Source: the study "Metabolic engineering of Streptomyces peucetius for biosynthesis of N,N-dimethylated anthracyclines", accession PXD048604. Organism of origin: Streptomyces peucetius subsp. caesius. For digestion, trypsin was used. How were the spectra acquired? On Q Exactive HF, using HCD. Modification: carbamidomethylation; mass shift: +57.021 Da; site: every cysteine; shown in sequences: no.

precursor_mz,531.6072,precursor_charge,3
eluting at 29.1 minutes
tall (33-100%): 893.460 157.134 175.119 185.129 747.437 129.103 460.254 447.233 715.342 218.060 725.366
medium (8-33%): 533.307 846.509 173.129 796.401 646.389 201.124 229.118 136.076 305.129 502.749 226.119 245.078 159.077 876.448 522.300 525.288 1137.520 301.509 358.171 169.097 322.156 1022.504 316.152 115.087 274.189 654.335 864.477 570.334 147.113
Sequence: LAASLDEPAAENHVR (99%)
PTMs: none | Calculated monoisotopic mass: 1591.7954 Da | Precursor mass error: +2.7 ppm | Explained intensity: 56%
Ions assigned: y1 (175.119), y2 (274.189), y4 (525.288), y5 (654.335), y6 (725.366), y7 (796.401), y8 (893.460), y8++ (447.233), y9 (1022.504), y10 (1137.520), b2 (185.129), y8-NH3 (876.448), y9-H2O++ (502.749), a2 (157.134), internal-AS (159.077), internal-PA (169.097), internal-SL-CO (173.129), internal-SL (201.124), internal-LD (229.118), internal-DE (245.078), internal-SLD (316.152)
Likely also present: GCVTITGTVR, charge 2, m/z 532.28; its peaks: b2 (218.060), y5 (533.307), y6 (646.389), y7 (747.437), y8 (846.509)